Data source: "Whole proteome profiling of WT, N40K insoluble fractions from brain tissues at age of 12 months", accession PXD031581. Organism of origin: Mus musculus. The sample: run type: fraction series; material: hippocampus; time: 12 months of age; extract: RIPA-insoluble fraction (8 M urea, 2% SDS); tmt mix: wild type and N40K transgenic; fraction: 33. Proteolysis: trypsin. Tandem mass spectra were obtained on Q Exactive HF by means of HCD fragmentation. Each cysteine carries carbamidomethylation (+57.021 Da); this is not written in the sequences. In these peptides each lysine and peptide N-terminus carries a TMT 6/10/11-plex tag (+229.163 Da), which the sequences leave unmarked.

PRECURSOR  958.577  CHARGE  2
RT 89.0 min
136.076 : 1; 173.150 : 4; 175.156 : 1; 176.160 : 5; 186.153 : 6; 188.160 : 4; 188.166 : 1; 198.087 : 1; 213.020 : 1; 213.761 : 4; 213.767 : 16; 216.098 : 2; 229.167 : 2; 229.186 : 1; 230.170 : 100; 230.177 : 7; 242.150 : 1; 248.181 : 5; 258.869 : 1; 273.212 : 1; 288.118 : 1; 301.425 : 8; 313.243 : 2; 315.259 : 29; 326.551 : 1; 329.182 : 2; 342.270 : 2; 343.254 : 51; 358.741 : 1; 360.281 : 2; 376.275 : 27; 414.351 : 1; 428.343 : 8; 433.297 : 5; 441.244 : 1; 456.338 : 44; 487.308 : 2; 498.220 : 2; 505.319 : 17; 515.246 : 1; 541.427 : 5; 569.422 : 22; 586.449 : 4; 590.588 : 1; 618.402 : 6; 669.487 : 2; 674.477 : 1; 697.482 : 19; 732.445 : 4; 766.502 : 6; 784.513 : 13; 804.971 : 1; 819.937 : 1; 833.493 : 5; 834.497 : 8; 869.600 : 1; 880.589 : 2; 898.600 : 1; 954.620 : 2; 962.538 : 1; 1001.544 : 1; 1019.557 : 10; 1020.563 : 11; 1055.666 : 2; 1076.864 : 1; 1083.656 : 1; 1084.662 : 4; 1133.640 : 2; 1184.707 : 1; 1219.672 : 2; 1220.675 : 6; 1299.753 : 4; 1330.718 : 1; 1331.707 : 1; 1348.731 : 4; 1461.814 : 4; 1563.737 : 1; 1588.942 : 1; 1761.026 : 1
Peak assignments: 376.275 [y_1]; 505.319 [y_2]; 618.402 [y_3]; 732.445 [y_4]; 833.493 [y_5]; 962.538 [y_6]; 1019.557 [y_7]; 1219.672 [y_9]; 343.254 [b_1]; 456.338 [b_2]; 569.422 [b_3]; 697.482 [b_4]; 784.513 [b_5]; 954.620 [b_7]; 1083.656 [b_8]; 1184.707 [b_9]; 487.308 [y_2-H2O]; 1001.544 [y_7-H2O]; 766.502 [b_5-H2O]; 315.259 [a_1]; 428.343 [a_2]; 541.427 [a_3]; 669.487 [a_4]; 1055.666 [a_8]; 198.087 [internal-QS-H2O]; 216.098 [internal-QS]; 242.150 [internal-LQ]; 288.118 [internal-GET]; 329.182 [internal-LQS]; 230.170 [whole tag]; 1020.563 [y_7 isotope]
Putative IDs:
1. LLLQSIGETNIEK [confident, 99%]
Molecular formula: C80[13C]8H152N18[15N]2O26
Calculated monoisotopic mass: 1915.1396 Da
Share of listed intensity explained: 74%
Backbone bonds with an ion: 12 of 12
Protein match: Zinc finger CCHC domain-containing protein 10 (Zcchc10, Q9CX48)
Taxon: Mus musculus
Precursor neutral mass: 1915.139 Da
Order not fixed by the main ion series: none